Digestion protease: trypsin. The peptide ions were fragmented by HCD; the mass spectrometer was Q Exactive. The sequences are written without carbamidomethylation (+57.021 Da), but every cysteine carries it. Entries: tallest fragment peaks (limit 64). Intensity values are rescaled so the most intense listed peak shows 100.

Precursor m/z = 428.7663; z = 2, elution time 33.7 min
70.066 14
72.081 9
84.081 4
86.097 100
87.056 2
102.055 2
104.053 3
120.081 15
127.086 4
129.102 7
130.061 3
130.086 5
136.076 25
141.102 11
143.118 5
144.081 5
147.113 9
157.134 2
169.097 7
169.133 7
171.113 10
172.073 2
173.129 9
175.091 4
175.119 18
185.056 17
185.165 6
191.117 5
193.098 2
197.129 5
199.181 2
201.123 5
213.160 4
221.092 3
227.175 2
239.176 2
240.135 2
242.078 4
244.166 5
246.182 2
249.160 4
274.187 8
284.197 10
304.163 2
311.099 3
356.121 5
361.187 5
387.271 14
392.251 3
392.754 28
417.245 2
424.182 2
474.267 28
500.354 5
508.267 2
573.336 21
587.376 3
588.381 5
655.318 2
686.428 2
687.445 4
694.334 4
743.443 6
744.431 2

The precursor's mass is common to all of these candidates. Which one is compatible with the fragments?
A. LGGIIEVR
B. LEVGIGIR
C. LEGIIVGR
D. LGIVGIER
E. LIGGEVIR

D

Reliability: confident
Assigned peaks: 86.10 = imm(L/I) | 474.27 = y4 | 573.34 = y5 | 175.12 = y1 | 284.20 = b3 | 171.11 = b2 | 72.08 = imm(V) | 185.17 = IV-CO internal | 743.44 = y7 | 143.12 = a2 | 213.16 = IV internal | 304.16 = y2 | 417.25 = y3 | 102.06 = imm(E)